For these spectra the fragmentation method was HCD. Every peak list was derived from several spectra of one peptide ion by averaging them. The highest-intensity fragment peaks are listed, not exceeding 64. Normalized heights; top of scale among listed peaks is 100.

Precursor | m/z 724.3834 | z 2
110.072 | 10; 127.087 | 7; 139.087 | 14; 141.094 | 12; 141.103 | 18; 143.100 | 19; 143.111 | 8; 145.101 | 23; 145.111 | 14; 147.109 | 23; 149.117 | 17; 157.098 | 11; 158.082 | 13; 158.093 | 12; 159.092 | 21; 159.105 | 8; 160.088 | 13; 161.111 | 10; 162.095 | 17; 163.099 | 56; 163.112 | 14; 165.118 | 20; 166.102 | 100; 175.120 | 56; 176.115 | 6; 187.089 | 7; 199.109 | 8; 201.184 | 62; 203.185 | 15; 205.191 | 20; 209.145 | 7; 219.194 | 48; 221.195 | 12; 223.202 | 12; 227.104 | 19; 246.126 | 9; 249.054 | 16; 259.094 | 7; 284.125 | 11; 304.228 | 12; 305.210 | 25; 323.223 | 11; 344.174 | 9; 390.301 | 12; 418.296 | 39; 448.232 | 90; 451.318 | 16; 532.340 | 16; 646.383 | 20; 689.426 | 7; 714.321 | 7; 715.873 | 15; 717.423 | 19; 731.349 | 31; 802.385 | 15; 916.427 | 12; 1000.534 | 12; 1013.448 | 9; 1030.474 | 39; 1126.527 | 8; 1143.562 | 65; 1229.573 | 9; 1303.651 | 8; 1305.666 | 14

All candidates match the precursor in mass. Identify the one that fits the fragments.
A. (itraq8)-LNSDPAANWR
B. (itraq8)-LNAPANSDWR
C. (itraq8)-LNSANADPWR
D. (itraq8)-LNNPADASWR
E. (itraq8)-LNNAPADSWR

(itraq8)-LNNAPADSWR (E). Matches (b and y ions) = 5 for A, 5 for B, 5 for C, 9 for D and 11 for E.

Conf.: 99%
Peak identities:
y3 448.232
y1 175.120
b1 418.296
y9 1030.474
y6 731.349
whole tag 305.210
immonium W 159.092
b3 646.383
b4 717.423
b2 532.340
y7 802.385
prec-NH3++ 715.873
y8 916.427
b7 1000.534
a1 390.301
y1-NH3 158.093
int(PAD) 284.125
y2-NH3 344.174
y9-NH3 1013.448
a4 689.426
y6-NH3 714.321